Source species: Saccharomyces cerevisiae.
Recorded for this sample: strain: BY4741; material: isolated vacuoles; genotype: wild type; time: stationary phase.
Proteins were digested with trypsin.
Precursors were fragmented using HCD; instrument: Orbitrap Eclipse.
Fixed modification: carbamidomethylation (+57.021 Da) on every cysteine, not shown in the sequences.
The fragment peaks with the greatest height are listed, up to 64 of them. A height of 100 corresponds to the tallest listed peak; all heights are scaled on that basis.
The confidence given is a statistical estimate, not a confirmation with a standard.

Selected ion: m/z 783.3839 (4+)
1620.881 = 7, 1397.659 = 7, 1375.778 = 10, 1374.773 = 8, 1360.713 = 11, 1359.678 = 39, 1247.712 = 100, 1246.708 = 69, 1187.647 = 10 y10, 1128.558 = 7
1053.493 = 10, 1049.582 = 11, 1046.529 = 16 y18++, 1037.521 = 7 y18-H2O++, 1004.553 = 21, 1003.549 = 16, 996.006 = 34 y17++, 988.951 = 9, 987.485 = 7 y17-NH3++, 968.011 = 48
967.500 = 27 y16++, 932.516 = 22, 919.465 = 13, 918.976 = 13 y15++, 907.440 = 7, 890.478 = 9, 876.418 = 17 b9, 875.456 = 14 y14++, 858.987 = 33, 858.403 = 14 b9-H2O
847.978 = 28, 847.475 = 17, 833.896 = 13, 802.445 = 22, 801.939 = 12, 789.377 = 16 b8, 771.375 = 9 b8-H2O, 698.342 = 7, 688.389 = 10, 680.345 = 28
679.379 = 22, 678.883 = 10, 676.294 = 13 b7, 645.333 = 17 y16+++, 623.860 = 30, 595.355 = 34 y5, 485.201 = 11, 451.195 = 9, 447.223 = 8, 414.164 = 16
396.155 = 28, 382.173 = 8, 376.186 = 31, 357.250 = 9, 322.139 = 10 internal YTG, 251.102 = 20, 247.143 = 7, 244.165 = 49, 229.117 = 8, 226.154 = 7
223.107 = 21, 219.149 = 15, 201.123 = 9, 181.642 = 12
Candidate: SPFTEGGISYTGPSWQTFHDNLLPHLTK - 90%
Molecular formula: C144H208N36O43 | Calculated monoisotopic mass: 3129.5196 Da | Share of listed intensity explained: 22% | Cleavages seen: 10 of 27 | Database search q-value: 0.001 | Protein match: Vacuolar cation-chloride cotransporter 1 (VHC1, P38329) | Position in protein: 244-271